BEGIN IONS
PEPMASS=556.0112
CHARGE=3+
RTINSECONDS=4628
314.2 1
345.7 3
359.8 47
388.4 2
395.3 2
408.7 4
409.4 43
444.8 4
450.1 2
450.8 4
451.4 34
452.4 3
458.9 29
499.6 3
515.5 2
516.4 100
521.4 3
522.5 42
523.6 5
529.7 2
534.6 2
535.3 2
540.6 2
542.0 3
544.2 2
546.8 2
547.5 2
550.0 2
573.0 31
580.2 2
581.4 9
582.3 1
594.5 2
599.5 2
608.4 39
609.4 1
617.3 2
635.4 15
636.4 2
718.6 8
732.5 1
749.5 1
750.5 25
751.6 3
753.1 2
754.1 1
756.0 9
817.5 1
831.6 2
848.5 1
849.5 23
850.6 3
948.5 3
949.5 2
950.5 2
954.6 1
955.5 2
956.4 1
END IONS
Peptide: (tmtpro)-YIHVVDLAK(tmtpro) (99%)
Molecular formula: C66[13C]14H130N14[15N]4O19; Mass error: +0.4 ppm; Matched intensity: 86%; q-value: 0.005; Protein: UDP-glucose 4-epimerase (Gale, Q8R059); Position in protein: 240-248; Observed mass: 1665.012 Da; Specificity: one end was not made by the enzyme
Fragment annotation: y1 +K(tmtpro) 451.4, y2 +A 522.5, y3 +L 635.4, y4 +D 750.5, y5 +V 849.5, y6 +V 948.5, b2 +(tmtpro)-YI 581.4, b3 +H 718.6, b3 2+ 359.8, b4 2+ +V 409.4, b5 2+ +V 458.9, b6 2+ +D 516.4, b7 2+ +L 573.0, b8 2+ +A 608.4, b8-H2O 2+ 599.5, y1 iso1 452.4, y2 iso1 523.6, b2 iso1 582.3, y3 iso1 636.4, y4 iso1 751.6, y5 iso1 850.6, y6 iso1 949.5

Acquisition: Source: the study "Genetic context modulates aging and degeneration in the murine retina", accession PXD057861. Sample: Mus musculus. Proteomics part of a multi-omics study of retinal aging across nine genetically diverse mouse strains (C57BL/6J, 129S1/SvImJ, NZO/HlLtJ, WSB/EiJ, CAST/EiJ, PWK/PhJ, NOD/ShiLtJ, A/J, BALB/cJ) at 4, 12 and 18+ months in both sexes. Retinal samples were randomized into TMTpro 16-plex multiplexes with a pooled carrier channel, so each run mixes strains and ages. Recorded for this sample: material: retina; mixed conditions: nine mouse strains at 4, 12 and 18 months, both sexes, plus pooled carrier channel. Protease used: trypsin. Instrument: Orbitrap Eclipse (fragmentation by CID). The fragment scans are low resolution (about ±0.5 m/z).